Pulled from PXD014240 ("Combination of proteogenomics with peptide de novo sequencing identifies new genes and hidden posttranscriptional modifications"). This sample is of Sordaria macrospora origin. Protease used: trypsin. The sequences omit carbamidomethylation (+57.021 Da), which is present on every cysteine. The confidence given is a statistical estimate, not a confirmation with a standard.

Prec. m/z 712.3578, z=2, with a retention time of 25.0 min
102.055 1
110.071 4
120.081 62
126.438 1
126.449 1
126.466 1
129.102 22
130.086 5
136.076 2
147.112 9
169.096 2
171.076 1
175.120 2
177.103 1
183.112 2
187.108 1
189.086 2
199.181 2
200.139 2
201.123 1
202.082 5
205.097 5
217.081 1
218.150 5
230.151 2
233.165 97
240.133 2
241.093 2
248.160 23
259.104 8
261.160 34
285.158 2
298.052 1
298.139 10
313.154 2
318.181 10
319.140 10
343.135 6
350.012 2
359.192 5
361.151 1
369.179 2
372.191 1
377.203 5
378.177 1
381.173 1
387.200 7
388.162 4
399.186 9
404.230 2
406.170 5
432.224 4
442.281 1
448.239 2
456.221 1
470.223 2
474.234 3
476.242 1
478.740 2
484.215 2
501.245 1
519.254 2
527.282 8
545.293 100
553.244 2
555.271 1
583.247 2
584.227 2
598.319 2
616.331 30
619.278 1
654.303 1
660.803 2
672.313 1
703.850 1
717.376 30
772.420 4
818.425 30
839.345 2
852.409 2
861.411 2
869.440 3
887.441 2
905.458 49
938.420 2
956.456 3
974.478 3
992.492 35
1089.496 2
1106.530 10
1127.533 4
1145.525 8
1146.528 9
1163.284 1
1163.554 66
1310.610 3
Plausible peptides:
  LFGNSSTTAPAETK, probability 99%
Modifications: none
Formula: C61H98N16O23
Monoisotopic mass: 1422.6991 Da
Mass error: +1.4 ppm
Explained intensity: 87%
Protein's organism: Sordaria macrospora
Precursor neutral mass: 1422.701 Da
Annotation:
- 102.06: Imm-E
- 120.08: Imm-F
- 129.10: y1-H2O
- 130.09: y1-NH3
- 147.11: y1
- 169.10: internal AP
- 171.08: internal ST-H2O
- 177.10: internal FG-CO
- 189.09: internal ST
- 202.08: internal NS
- 205.10: internal FG
- 230.15: y2-H2O
- 233.17: a2
- 240.13: internal APA
- 241.09: internal GNS-H2O
- 248.16: y2
- 259.10: internal GNS
- 261.16: b2
- 298.14: internal PAE
- 318.18: b3
- 319.14: internal FGN
- 359.19: y7++
- 369.18: internal APAE
- 377.20: y3
- 399.19: internal PAET
- 404.23: a4
- 406.17: internal FGNS
- 432.22: b4
- 448.24: y4
- 501.25: b5-H2O
- 519.25: b5
- 527.28: y5-H2O
- 545.29: y5
- 598.32: y6-H2O
- 616.33: y6
- 703.85: precursor-NH3++
- 717.38: y7
- 818.43: y8
- 861.41: b9-H2O
- 887.44: y9-H2O
- 905.46: y9
- 974.48: y10-H2O
- 992.49: y10
- 1089.50: y11-NH3
- 1106.53: y11
- 1146.53: y12-NH3
- 1163.55: y12